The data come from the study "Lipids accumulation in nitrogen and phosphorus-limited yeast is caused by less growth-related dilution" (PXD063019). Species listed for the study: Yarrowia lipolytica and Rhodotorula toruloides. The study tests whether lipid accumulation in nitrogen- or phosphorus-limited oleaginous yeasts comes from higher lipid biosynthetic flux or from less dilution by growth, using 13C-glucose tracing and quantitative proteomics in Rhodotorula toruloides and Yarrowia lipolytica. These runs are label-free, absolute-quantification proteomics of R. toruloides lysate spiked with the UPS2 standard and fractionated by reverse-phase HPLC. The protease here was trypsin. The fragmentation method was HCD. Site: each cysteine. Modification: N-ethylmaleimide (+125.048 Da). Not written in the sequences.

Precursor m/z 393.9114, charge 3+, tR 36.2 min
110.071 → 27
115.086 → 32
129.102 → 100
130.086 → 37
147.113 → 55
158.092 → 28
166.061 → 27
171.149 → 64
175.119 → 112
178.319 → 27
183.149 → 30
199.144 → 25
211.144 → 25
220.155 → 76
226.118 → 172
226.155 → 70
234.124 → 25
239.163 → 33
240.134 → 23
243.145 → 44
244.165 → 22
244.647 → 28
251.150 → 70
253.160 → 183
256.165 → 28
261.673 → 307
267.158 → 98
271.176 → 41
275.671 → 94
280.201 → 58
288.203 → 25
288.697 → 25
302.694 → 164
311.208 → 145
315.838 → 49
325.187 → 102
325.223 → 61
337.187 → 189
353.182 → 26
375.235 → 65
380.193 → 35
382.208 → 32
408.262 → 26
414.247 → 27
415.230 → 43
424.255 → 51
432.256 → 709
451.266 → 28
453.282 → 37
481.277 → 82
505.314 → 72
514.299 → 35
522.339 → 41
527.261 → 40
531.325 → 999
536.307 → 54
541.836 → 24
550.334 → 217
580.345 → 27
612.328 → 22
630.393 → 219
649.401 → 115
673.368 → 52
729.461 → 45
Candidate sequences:
1. PKPQVVVGSLR 99%
PTMs: none | Theoretical neutral mass: 1178.7135 Da | Mass error: -1.0 ppm | Explained intensity: 61% | Order not fixed by the main ion series: P3-Q4
Assigned peaks:
110.071 → 27 = unassigned
115.086 → 32 = unassigned
129.102 → 100 = unassigned
130.086 → 37 = unassigned
147.113 → 55 = unassigned
158.092 → 28 = y1-NH3
166.061 → 27 = unassigned
171.149 → 64 = internal VV-CO
175.119 → 112 = y1
178.319 → 27 = unassigned
183.149 → 30 = unassigned
199.144 → 25 = internal VV
211.144 → 25 = unassigned
220.155 → 76 = unassigned
226.118 → 172 = internal PQ
226.155 → 70 = b2
234.124 → 25 = unassigned
239.163 → 33 = unassigned
240.134 → 23 = unassigned
243.145 → 44 = unassigned
244.165 → 22 = unassigned
244.647 → 28 = unassigned
251.150 → 70 = unassigned
253.160 → 183 = unassigned
256.165 → 28 = internal VVG
261.673 → 307 = unassigned
267.158 → 98 = b5-NH3^2+
271.176 → 41 = y2-NH3
275.671 → 94 = b5^2+
280.201 → 58 = unassigned
288.203 → 25 = y2
288.697 → 25 = unassigned
302.694 → 164 = unassigned
311.208 → 145 = unassigned
315.838 → 49 = unassigned
325.187 → 102 = internal PQV
325.223 → 61 = unassigned
337.187 → 189 = unassigned
353.182 → 26 = unassigned
375.235 → 65 = y3
380.193 → 35 = unassigned
382.208 → 32 = unassigned
408.262 → 26 = unassigned
414.247 → 27 = y4-H2O
415.230 → 43 = y4-NH3
424.255 → 51 = internal PQVV
432.256 → 709 = y4
451.266 → 28 = b4
453.282 → 37 = internal KPQV
481.277 → 82 = unassigned
505.314 → 72 = unassigned
514.299 → 35 = y5-NH3
522.339 → 41 = a5
527.261 → 40 = unassigned
531.325 → 999 = y5
536.307 → 54 = unassigned
541.836 → 24 = y10^2+
550.334 → 217 = b5
580.345 → 27 = internal PQVVVG
612.328 → 22 = unassigned
630.393 → 219 = y6
649.401 → 115 = b6
673.368 → 52 = unassigned
729.461 → 45 = y7